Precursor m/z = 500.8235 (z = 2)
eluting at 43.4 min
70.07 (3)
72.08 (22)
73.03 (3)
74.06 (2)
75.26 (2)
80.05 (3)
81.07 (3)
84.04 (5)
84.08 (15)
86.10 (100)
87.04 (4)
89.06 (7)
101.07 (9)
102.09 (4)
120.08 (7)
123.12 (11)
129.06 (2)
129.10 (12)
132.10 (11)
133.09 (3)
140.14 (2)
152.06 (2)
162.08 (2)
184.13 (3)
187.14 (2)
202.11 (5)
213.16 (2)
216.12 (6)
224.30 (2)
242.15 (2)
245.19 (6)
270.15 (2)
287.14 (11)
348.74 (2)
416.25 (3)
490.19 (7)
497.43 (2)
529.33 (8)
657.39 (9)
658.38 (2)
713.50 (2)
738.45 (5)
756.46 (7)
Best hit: KSSLLQVLI (very high)
Modified residues: none; Theoretical neutral mass: 999.6328 Da; Precursor mass error: -0.4 ppm; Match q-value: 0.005; Source protein: (E3-independent) E2 ubiquitin-conjugating enzyme (UBE2O, Q9C0C9); Position in protein: 1058-1066; Taxon: Homo sapiens; Neutral mass: 999.632 Da; Residues whose order the peaks leave open: K1-L4
Ion assignments:
70.07 (3) [?]
72.08 (22) [immonium V]
73.03 (3) [?]
74.06 (2) [?]
75.26 (2) [?]
80.05 (3) [?]
81.07 (3) [?]
84.04 (5) [immonium Q-NH3]
84.08 (15) [immonium K-NH3]
86.10 (100) [immonium L/I]
87.04 (4) [?]
89.06 (7) [?]
101.07 (9) [immonium Q]
102.09 (4) [?]
120.08 (7) [?]
123.12 (11) [?]
129.06 (2) [?]
129.10 (12) [?]
132.10 (11) [y1]
133.09 (3) [?]
140.14 (2) [?]
152.06 (2) [?]
162.08 (2) [?]
184.13 (3) [?]
187.14 (2) [?]
202.11 (5) [?]
213.16 (2) [?]
216.12 (6) [?]
224.30 (2) [?]
242.15 (2) [int(LQ)]
245.19 (6) [y2]
270.15 (2) [?]
287.14 (11) [?]
348.74 (2) [?]
416.25 (3) [b4]
490.19 (7) [?]
497.43 (2) [?]
529.33 (8) [b5]
657.39 (9) [b6]
658.38 (2) [?]
713.50 (2) [?]
738.45 (5) [b7-H2O]
756.46 (7) [b7]

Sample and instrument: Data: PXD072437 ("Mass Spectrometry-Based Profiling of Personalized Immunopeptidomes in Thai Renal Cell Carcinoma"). Organism: Homo sapiens. Immunopeptidomes of renal cell carcinoma tumours from 13 patients were profiled to find tumour-specific HLA class I ligands and neoantigens. Patient exome sequencing gave personalised protein databases. Peptides were identified by database search and de novo sequencing, and each tumour's peptides were fractionated and run as a fraction series. The sample: material: kidney tumour tissue; clinical group: renal cell carcinoma; extract: HLA class I immunopeptides (W6/32 immunoprecipitation); fraction: 9. Prep note: protease digestion skipped. What were the spectra measured on? Q Exactive HF.